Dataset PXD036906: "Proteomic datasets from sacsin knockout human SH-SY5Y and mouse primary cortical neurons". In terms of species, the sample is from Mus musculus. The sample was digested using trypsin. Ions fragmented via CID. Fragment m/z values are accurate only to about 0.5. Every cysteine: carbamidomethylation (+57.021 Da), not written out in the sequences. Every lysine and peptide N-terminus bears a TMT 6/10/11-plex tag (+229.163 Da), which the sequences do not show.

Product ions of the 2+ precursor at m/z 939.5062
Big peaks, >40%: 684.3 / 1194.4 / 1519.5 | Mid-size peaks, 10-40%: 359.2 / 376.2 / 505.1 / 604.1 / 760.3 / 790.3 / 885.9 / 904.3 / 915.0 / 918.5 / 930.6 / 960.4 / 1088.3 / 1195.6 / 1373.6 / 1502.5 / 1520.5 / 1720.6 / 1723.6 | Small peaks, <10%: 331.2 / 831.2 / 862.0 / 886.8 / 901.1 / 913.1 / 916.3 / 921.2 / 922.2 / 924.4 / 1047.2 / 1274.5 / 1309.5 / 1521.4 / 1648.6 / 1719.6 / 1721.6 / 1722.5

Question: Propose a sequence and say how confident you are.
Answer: EPLDFEQWVEK
Conf.: 99%
Runners-up: -

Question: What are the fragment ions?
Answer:
ion	m/z
a1	331.2
b1 or y1-NH3	359.2
y1	376.2
y2	505.1
y3	604.1
b4	684.3
y10²⁺	760.3
y4	790.3
b5	831.2
y5	918.5
parent-H2O²⁺	930.6
b6	960.4
y6	1047.2
b7	1088.3
y7	1194.4
y7 iso1	1195.6
b8	1274.5
y8	1309.5
b9	1373.6
b10	1502.5
y10	1519.5
y10 iso1	1520.5

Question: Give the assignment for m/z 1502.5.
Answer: The ion at m/z 1502.5 is b10, corresponding to the first 10 residues (EPLDFEQWVE), charge 1+.

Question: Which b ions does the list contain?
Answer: b4, b5, b6, b7, b8, b9 and b10.

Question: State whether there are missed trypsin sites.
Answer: The peptide contains none.

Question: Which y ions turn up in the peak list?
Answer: y1, y2, y3, y4, y5, y6, y7, y8 and y10.